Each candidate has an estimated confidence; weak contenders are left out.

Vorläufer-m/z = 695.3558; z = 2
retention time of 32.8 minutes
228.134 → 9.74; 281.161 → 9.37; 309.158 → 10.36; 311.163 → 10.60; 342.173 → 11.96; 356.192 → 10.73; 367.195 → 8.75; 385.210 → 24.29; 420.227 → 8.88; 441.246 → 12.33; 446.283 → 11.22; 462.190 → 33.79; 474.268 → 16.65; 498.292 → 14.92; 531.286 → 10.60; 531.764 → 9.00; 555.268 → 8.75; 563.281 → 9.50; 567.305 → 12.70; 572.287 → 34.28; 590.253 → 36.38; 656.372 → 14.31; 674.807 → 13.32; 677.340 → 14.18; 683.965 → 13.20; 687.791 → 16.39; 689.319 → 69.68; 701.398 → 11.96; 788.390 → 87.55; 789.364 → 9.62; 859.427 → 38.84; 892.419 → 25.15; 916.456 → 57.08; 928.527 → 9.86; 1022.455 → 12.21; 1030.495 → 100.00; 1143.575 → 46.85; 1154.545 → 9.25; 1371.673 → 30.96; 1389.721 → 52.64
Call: FVLNGAVVQN[Deamidated]GDR (prob. 90%)
Modifications: deamidation on N10 | Elemental formula: C60H96N18O20 | Precursor mass error: -5.6 ppm | Matched intensity: 67% | Cleavages seen: 8 of 12 | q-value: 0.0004 | Protein match: Probable flagellum biosynthesis repressor protein FlbT (flbT, B8H5S2) | Protein's organism: Caulobacter vibrioides | Measured neutral mass: 1388.697 Da | Order taken from the database: F1-V2, N10-R13
What each peak is: y10 at 1030.495; y7 at 788.390; y6 at 689.319; y9 at 916.456; p at 1389.721; y11 at 1143.575; y8 at 859.427; y5 at 590.253; y11++ at 572.287; y4 at 462.190; b4 at 474.268; b7 at 701.398; int. LNGA at 356.192; b5 at 531.286; b9 at 928.527; int. LN at 228.134; y11-H2O++ at 563.281

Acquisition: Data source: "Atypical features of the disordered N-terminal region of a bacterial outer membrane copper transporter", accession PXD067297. Sample origin: Caulobacter vibrioides NA1000. Conditions of this sample: strain: NA1000; medium: PYE. Digest: trypsin. Spectra were acquired on timsTOF Pro.